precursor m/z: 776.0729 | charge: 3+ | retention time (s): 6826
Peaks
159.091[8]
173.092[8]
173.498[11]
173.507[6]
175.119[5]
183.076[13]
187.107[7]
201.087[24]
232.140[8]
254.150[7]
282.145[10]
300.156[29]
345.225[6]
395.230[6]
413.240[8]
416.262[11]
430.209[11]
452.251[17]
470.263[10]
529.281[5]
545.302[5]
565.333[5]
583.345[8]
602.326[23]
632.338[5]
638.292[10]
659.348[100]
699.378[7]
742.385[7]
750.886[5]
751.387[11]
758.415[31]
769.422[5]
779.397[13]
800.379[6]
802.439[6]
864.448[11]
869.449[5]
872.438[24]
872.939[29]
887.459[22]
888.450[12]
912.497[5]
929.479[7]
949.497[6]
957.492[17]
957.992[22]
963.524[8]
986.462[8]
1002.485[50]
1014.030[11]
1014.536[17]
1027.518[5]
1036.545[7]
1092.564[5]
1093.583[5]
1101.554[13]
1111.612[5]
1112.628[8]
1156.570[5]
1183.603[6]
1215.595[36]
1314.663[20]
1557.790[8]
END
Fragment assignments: 159.091 [imm(W)] | 173.092 [a(2)] | 175.119 [y(1)] | 183.076 [b(2)-H2O] | 201.087 [b(2)] | 232.140 [y(2)] | 282.145 [b(3)-H2O] | 300.156 [b(3)] | 345.225 [y(3)] | 395.230 [b(4)-H2O] | 413.240 [b(4)] | 416.262 [y(4)] | 430.209 [int WGK(cm)] | 452.251 [b(5)-H2O] | 470.263 [b(5)] | 529.281 [int WGK(cm)V] | 545.302 [y(5)] | 565.333 [b(6)-H2O] | 583.345 [b(6)] | 602.326 [y(6)] | 659.348 [y(7)] | 750.886 [y(14)²⁺] | 758.415 [y(8)] | 769.422 [b(7)] | 779.397 [y(15)²⁺] | 869.449 [y(9)-H2O] | 872.438 [y(16)²⁺] | 872.939 [y(16)²⁺ iso1] | 887.459 [y(9)] | 957.492 [y(18)²⁺] | 957.992 [y(18)²⁺ iso1] | 1002.485 [y(10)] | 1014.030 [y(19)²⁺] | 1014.536 [y(19)²⁺ iso1] | 1101.554 [y(11)] | 1111.612 [b(10)] | 1215.595 [y(12)] | 1314.663 [y(13)] | 1557.790 [y(15)]
Best candidate: EAVLGLWGK(cm)VNVDEVGGEALGR, 75%

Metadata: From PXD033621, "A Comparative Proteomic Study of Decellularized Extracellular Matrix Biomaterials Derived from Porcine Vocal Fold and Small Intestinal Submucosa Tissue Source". The analysed material came from Sus scrofa. Recorded for this sample: material: vocal fold; treatment: native (not decellularized). The digest was prepared with trypsin. Run on Orbitrap Fusion.